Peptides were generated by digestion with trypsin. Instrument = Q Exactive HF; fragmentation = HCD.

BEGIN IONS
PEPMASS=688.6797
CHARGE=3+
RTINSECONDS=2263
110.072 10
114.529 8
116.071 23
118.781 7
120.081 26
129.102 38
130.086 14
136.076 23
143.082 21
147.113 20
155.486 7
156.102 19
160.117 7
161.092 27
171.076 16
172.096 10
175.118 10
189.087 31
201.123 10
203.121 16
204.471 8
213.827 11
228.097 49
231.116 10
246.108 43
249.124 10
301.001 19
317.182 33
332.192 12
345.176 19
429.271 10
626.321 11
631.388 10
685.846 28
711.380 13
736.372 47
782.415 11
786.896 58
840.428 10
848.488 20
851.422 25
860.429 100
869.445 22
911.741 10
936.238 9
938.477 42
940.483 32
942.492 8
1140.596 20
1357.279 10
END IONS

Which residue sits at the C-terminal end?
Lysine, written K.

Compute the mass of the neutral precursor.
Multiplying (m/z − 1.00728) by 3 gives a neutral mass of 2063.017 Da.

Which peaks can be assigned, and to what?
860.429 → y16 2+
786.896 → y15 2+
228.097 → b3-H2O
736.372 → y14 2+
246.108 → b3
938.477 → y18 2+
129.102 → y1-H2O
317.182 → a4
940.483 → y10
189.087 → b2
685.846 → y13 2+
161.092 → a2
120.081 → imm(F)
869.445 → y9
1140.596 → y11
147.113 → y1
345.176 → b4
171.076 → b2-H2O
130.086 → y1-NH3
711.380 → y7
332.192 → y4
782.415 → y8
626.321 → y12-H2O 2+
249.124 → int(FT)
201.123 → y2-NH3
110.072 → imm(H)

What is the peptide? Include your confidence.
STGVFTTTEK[Lactyl]ASAHLEGGAK
How sure: 0.90
Next best: none found

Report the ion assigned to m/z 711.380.
The ion at m/z 711.380 is y7, corresponding to the last 7 residues (HLEGGAK), charge 1+.

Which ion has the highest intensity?
m/z 860.429 represents y16 2+, namely the last 16 residues (FTTTEKASAHLEGGAK), charge 2+.

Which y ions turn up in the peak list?
y1, y4, y7, y8, y9, y10, y11, y13, y14, y15, y16 and y18.